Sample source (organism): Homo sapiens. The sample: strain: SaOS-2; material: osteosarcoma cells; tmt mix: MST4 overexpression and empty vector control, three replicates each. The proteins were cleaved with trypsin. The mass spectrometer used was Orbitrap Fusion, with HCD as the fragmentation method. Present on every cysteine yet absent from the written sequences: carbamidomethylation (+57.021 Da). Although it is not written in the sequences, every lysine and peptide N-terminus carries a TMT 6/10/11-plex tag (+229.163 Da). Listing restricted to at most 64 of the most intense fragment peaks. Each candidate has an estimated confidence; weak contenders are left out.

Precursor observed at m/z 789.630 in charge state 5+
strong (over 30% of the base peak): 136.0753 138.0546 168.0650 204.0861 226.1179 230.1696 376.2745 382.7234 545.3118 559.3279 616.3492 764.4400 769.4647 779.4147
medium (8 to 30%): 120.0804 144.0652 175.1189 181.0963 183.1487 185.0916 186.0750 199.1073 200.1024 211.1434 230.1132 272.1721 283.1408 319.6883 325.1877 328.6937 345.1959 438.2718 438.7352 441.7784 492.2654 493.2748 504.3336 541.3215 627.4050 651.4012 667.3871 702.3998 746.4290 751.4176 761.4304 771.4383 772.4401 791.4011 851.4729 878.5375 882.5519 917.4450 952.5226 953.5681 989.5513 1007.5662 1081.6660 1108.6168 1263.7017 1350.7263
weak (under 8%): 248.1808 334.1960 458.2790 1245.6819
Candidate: EVTPILAQTQSSGPQTSTTPQVLSPTITSPPNALPR (0.90)
PTMs: only the fixed ones; Formula: C169[13C]4H288N45[15N]O58; Theoretical neutral mass: 3943.1105 Da; Bond coverage: 12 of 35; From protein: Cell division cycle protein 27 homolog (CDC27, P30260); Position in protein: 341-376; Protein's organism: Homo sapiens; Order not fixed by the main ion series: E1-V2, P4-I5, A7-L23, P25-I27, P31-L34
Peak labels: 175.12 y1, 272.17 y2, 667.39 y6, 334.20 y6++, 764.44 y7, 382.72 y7++, 851.47 y8, 952.52 y9, 1263.70 y12, 1350.73 y13, 458.28 b2, 559.33 b3, 769.46 b5, 882.55 b6, 1245.68 y12-H2O, 541.32 b3-H2O, 283.14 int GPQ, 325.19 int PQV, 438.27 int PQVL, 493.27 int PPNAL, 230.17 intact tag